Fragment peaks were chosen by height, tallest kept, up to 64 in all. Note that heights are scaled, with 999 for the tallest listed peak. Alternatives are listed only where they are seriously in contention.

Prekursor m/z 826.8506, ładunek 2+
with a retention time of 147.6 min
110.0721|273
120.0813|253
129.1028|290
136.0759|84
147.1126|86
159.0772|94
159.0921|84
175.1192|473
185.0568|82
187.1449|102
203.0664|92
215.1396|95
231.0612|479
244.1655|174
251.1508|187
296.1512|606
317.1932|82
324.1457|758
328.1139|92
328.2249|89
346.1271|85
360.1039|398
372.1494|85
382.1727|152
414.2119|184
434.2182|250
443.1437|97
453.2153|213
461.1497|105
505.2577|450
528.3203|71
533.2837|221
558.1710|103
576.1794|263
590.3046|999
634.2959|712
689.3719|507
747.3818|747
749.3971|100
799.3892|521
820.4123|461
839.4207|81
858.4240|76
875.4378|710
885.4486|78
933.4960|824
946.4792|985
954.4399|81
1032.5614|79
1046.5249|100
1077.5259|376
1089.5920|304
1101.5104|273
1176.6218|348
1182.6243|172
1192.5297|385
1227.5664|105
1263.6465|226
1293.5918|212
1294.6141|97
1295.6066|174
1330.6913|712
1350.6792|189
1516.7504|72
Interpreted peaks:
175.1192 → y1
203.0664 → a2
231.0612 → b2
328.1139 → int(DET-H2O)
346.1271 → int(DET)
360.1039 → b3
434.2182 → y3
443.1437 → b4-H2O
461.1497 → b4
505.2577 → y4
558.1710 → b5-H2O
576.1794 → b5
634.2959 → y5
747.3818 → y6
875.4378 → y7
946.4792 → y8
1077.5259 → y9
1293.5918 → y11
Possible peptides:
* DDETDMAQLEAC[Carbamidomethyl]VR - 0.99
Modifications: carbamidomethylation on C12
Calculated mass: 1651.6818 Da
Share of listed intensity explained: 37%
Backbone bonds with an ion: 11 of 13
Protein: Elongation factor 1-delta (EEF1D, P29692)
Position in protein: 206-219
Taxon: Homo sapiens
Residues the ladder does not order: C12-V13

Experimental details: The sample analysed here came from Homo sapiens. Recorded for this sample: strain: HEK293T; material: cells; method: Q Exactive, data-dependent MS/MS. The experiment used HCD for fragmentation.